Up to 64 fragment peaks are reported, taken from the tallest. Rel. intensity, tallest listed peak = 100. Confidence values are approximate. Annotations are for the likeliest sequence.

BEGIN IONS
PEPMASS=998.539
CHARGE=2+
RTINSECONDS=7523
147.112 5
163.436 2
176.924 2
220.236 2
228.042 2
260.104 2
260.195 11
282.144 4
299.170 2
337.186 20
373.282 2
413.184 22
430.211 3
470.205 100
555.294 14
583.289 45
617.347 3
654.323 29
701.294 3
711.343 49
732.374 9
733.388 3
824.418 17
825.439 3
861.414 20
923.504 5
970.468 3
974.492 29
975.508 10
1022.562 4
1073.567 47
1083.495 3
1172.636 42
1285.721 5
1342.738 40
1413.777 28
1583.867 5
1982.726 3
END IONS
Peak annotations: 147.11 = y1+ +K; 260.20 = y2+ +L; 373.28 = y3+ +I; 617.35 = y5+ +DE; 732.37 = y6+ +D; 861.41 = y7+ +E; 974.49 = y8+ +I; 1073.57 = y9+ +V; 1172.64 = y10+ +V; 1285.72 = y11+ +L; 1342.74 = y12+ +G; 1413.78 = y13+ +A; 1583.87 = y15+ +GL; 282.14 = b3+ +[Gln->pyro-Glu]-QVA; 413.18 = b4+ +M; 470.21 = b5+ +G; 583.29 = b6+ +L; 654.32 = b7+ +A; 711.34 = b8+ +G; 824.42 = b9+ +L; 923.50 = b10+ +V; 1022.56 = b11+ +V; 555.29 = a6+; 260.10 = internal AMG; 299.17 = internal GLAG
Ranking:
1. [Gln->pyro-Glu]-QVAMGLAGLVVIEDDEILK (prob. 0.99)
Modified residues: cyclisation to pyroglutamate on the N-terminus | Chemical formula: C89H150N20O29S | Calculated mass: 1995.0598 Da | Cleavages seen: 15 of 18 | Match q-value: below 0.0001 | Protein match: Multicopper oxidase CueO (cueO, Q8X947) | Residues: 151-169 | Protein's organism: Escherichia coli | Residues the ladder does not order: Q1-A3, D15-E16

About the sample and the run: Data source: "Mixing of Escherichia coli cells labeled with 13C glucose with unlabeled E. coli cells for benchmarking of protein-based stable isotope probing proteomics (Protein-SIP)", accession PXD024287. The biological source of the sample is Escherichia coli. Sample details: strain: K-12; material: cell pellet; medium: M9 minimal medium with glucose. The sample was digested using trypsin. The mass spectrometer used was Q Exactive Plus, with HCD as the fragmentation method.